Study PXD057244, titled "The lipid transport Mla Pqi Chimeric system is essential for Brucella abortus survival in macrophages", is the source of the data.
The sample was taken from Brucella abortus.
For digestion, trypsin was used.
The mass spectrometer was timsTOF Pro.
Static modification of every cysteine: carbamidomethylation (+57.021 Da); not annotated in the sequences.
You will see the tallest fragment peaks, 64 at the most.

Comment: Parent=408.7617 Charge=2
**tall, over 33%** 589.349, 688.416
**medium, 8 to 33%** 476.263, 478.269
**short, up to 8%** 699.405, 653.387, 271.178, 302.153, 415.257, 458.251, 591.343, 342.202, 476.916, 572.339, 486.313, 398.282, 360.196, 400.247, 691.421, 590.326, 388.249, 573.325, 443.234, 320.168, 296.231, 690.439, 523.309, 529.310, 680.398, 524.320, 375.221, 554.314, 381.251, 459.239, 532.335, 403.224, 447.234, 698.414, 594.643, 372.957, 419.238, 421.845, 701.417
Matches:
1) KVLGMIR [99%]
Modified residues: none | Molecular formula: C36H69N11O8S | Monoisotopic mass: 815.5051 Da | Precursor error: +4.5 ppm | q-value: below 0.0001 | Protein: Arsenate reductase (BruAb1_0995, Q57DD9) | Position in protein: 16-22 | Protein's organism: Brucella abortus | Observed mass: 815.509 Da
Fragment ions:
mz,ion
419.238,y3
476.263,y4
589.349,y5
688.416,y6
398.282,b4
529.310,b5
271.178,y2-NH3
458.251,y4-H2O
459.239,y4-NH3
381.251,b4-NH3
400.247,precursor-NH3++
302.153,internal-LGM